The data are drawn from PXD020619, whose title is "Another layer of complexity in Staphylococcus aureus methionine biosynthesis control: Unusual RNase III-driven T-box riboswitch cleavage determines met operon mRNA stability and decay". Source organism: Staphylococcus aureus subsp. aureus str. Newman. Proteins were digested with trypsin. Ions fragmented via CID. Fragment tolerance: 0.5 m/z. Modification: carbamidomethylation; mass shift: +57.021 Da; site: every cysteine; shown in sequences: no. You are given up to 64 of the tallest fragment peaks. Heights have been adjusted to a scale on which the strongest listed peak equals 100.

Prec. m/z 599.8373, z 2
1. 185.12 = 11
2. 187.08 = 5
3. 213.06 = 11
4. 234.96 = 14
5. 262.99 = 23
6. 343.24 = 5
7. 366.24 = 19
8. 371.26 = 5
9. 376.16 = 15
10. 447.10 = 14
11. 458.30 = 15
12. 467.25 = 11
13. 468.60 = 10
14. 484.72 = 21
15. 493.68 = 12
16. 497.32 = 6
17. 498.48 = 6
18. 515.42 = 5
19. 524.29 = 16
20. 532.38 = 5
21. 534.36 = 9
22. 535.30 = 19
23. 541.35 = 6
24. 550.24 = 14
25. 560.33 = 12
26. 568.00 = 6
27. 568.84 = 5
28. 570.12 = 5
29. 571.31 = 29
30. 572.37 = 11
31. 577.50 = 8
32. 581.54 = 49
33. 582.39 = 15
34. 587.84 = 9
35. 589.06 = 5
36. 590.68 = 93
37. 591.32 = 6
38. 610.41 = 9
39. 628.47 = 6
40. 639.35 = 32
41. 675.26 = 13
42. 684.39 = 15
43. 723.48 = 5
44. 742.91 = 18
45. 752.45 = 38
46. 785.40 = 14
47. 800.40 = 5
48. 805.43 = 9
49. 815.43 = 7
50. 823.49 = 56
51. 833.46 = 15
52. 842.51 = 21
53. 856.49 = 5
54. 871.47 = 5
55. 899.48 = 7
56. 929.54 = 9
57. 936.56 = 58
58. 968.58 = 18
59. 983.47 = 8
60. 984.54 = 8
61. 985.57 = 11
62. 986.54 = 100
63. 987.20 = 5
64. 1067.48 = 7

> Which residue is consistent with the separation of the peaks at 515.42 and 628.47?
Gap: 113.05 | Match: leucine or isoleucine (L/I) | Residue mass: 113.08

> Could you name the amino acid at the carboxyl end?
Residue: arginine (R).

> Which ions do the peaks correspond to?
185.12 = y1; 343.24 = y3; 458.30 = y4; 571.31 = y5; 684.39 = y6; 785.40 = y7; 842.51 = y8; 929.54 = y9; 986.54 = y10; 493.68 = y10^2; 550.24 = y11^2; 213.06 = b2; 515.42 = b6; 628.47 = b7; 856.49 = b9; 541.35 = y11-H2O^2; 497.32 = b6-H2O; 610.41 = b7-H2O; 723.48 = b8-H2O; 590.68 = parent-H2O^2; 572.37 = y5+i

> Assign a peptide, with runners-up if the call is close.
VIGSGTILDSAR[Label:13C(6)15N(4)], probability 0.99

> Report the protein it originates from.
L-lactate dehydrogenase 1 (ldh1, A6QDL6), residues 144 to 155.

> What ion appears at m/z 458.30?
mz=458.30; ion=y4; description=the last 4 residues (DSAR), charge 1+

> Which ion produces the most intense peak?
m/z 986.54 represents y10, namely the last 10 residues (GSGTILDSAR), charge 1+.